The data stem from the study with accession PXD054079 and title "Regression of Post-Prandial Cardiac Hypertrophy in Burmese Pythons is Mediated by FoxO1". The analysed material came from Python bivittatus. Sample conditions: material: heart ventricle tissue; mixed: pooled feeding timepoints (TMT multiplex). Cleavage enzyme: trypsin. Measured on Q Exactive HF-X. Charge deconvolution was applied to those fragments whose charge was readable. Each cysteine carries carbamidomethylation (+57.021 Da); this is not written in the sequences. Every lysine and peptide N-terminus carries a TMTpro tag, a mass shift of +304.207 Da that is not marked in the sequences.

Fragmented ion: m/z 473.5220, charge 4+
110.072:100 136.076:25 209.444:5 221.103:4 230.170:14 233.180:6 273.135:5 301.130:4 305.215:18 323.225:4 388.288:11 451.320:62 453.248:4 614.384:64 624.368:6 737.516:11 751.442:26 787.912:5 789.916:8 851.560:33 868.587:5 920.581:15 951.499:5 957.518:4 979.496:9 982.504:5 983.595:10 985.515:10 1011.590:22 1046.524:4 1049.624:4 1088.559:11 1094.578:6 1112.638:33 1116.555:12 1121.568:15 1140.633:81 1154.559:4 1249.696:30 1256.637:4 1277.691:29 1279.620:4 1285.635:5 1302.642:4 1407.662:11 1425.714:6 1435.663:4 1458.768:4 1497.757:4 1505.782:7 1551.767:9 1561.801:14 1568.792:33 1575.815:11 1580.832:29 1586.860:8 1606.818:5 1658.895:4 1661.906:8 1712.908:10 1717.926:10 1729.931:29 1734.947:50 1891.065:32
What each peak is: y1 451.320, y2 614.384, y3 751.442, y6 1154.559, b1 737.516, b2 851.560, b3 1011.590, b4 1140.633, b5 1277.691, a3 983.595, a4 1112.638, a5 1249.696, parent 1891.065, internal HY-CO 273.135, internal HY 301.130, immonium H 110.072, immonium Y 136.076, intact tag 305.215
Hits:
* KNCEHYK: 99%
Modifications: only the fixed ones | Elemental formula: C65[13C]21H138N16[15N]6O22S | Precursor mass error: -0.8 ppm | Intensity explained: 57% | Bond coverage: 6 of 6 | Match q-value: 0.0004 | Order taken from the database: none